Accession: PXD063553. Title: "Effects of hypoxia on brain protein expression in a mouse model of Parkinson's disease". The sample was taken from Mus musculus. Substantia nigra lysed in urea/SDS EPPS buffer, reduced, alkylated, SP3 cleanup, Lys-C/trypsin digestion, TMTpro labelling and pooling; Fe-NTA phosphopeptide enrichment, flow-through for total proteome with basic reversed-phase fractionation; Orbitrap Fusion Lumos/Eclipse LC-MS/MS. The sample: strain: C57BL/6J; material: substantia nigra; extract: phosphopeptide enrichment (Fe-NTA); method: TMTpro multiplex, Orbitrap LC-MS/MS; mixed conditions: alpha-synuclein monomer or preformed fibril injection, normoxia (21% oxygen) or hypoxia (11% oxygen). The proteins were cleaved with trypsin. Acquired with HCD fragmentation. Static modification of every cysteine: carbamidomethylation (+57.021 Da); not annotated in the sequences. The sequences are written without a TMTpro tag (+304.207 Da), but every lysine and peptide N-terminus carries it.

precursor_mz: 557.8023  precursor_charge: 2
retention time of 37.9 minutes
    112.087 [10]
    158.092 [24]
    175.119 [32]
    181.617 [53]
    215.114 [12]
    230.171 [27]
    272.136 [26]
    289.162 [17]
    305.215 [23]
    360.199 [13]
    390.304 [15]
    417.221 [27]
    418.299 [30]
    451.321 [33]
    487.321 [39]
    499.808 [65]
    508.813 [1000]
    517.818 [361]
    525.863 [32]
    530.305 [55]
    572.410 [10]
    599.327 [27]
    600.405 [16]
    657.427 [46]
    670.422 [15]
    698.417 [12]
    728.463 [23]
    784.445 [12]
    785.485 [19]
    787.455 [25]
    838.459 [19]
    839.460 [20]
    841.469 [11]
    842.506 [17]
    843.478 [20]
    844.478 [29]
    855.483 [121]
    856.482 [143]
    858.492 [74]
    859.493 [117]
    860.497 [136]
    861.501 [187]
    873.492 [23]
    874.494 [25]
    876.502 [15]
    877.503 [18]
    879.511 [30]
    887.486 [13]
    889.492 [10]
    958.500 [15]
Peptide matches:
  LS[Phospho]LGAGGR, confident, 99%
Chemical formula: C38[13C]7H81N12[15N]2O16P | Calculated monoisotopic mass: 1113.5868 Da | Bond coverage: 6 of 7 | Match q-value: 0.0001 | Protein: Transmembrane protein 151A (Tmem151a, Q6GQT5) | Measured neutral mass: 1113.590 Da | Order not fixed by the main ion series: none
Fragment assignments:
508.813: precursor-H3PO4 2+
530.305: y6
657.427: b4-H3PO4
487.321: b2-H3PO4
175.119: y1
418.299: b1
599.327: y7-H3PO4
417.221: y5
272.136: y3-NH3
158.092: y1-NH3
305.215: tag ion
728.463: b5-H3PO4
785.485: b6-H3PO4
289.162: y3
842.506: b7-H3PO4
600.405: b3-H3PO4
390.304: a1
360.199: y4
215.114: y2-NH3
112.087: imm R-NH3